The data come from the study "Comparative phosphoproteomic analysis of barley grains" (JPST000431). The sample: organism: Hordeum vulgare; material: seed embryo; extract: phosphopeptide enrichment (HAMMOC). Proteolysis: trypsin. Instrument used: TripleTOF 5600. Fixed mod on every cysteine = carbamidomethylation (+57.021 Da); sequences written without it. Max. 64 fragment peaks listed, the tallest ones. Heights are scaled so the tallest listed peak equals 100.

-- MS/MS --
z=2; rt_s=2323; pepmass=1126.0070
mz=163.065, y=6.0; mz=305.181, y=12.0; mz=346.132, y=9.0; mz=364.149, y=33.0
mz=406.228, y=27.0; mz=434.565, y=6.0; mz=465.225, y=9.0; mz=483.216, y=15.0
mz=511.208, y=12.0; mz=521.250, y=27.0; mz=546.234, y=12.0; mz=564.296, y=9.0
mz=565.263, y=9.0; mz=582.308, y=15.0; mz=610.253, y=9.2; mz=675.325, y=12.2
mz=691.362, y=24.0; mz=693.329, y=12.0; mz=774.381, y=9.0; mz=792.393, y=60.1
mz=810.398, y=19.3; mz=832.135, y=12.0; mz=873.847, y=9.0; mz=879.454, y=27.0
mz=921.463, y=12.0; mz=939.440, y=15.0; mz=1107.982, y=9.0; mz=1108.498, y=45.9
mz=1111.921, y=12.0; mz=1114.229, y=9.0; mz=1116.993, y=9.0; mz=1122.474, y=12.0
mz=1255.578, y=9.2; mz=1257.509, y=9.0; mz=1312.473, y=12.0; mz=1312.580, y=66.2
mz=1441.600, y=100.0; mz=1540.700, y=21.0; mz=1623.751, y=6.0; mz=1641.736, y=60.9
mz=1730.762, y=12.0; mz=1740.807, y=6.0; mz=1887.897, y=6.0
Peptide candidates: {"EAYFVTVEGM(ox)GGDSTGLDTSAK": 0.99}
PTMs: oxidation on M10; Molecular formula: C95H147N23O38S; Theoretical neutral mass: 2249.9998 Da; Matched intensity: 71%; Cleavages seen: 12 of 21; Residues whose order the peaks leave open: E1-Y3, G9-M10, G11-D13, S14-T15, G16-L17, S20-K22
Fragment annotation: 305.181 is y3; 364.149 is b3; 406.228 is y4; 521.250 is y5; 691.362 is y7; 693.329 is b6-H2O; 792.393 is b7-H2O; 810.398 is b7; 879.454 is y9; 939.440 is b8; 1108.498 is y12; 1116.993 is precursor-H2O++; 1312.580 is y14; 1441.600 is y15; 1540.700 is y16; 1641.736 is y17; 1730.762 is b17; 1740.807 is y18; 1887.897 is y19